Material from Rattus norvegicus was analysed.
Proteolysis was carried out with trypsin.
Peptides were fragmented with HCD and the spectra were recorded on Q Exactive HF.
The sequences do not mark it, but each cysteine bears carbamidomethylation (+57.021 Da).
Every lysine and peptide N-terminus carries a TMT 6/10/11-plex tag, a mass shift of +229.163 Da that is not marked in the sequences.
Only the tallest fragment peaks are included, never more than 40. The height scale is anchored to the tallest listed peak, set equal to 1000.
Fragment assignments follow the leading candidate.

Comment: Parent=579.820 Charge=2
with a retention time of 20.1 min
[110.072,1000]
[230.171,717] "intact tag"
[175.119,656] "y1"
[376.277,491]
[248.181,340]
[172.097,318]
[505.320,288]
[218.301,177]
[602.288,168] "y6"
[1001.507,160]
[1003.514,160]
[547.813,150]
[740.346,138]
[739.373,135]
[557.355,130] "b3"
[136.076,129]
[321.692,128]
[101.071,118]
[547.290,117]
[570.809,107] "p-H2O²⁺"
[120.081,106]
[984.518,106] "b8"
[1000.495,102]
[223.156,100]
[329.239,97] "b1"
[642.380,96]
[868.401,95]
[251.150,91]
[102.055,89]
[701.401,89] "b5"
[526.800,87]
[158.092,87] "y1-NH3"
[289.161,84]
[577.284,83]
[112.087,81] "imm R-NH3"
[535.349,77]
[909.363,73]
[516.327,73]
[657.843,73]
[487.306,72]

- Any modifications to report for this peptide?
  None to report.

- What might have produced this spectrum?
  {"VIDGSPADR": "95%"}

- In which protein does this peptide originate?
  Membrane-associated guanylate kinase, WW and PDZ domain-containing protein 3 (Magi3, Q9JK71), residues 886 to 894 (other genes whose proteins hold it: 1).

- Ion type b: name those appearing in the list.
  b1, b3, b5 and b8.

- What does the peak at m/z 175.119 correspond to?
  m/z 175.119 represents y1, namely the last residue (R), charge 1+.